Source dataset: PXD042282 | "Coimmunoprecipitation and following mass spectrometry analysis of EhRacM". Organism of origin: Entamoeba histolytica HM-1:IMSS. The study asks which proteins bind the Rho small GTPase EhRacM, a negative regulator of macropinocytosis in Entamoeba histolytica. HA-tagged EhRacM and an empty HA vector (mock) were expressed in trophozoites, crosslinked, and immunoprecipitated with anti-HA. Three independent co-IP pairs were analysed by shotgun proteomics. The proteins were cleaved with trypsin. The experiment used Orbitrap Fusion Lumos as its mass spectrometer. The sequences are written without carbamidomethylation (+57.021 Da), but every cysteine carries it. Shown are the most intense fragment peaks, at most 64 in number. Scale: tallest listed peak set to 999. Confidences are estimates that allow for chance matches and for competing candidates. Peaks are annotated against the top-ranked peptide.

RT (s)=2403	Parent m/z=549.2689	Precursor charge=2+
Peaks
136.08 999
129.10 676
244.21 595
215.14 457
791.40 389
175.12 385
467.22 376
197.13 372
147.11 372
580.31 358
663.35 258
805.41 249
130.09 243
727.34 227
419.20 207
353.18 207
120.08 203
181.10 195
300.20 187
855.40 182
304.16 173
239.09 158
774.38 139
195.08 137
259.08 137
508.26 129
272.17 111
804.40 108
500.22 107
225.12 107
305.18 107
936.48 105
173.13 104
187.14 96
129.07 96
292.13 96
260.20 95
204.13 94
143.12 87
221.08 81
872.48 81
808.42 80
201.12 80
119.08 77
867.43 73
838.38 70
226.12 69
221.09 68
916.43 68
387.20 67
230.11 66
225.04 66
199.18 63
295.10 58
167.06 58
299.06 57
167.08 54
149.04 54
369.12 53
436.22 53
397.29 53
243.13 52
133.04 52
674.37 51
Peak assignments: 136.08 = imm(Y), 175.12 = y1, 215.14 = a2, 225.12 = b2-H2O, 243.13 = b2, 304.16 = y2, 353.18 = b3-H2O, 419.20 = y6-H2O++, 467.22 = y3, 500.22 = b4-H2O, 580.31 = y4, 663.35 = y5-CH4SO, 727.34 = y5, 791.40 = y6-CH4SO, 838.38 = y6-NH3, 855.40 = y6
Call: EIQM(+15.99)IYER 0.99
PTMs: oxidation on M4
Chemical formula: C47H76N12O16S
Monoisotopic mass: 1096.5223 Da
Precursor error: +0.9 ppm
Bonds covered: 6 of 7
Organism: Entamoeba histolytica
Neutral mass: 1096.523 Da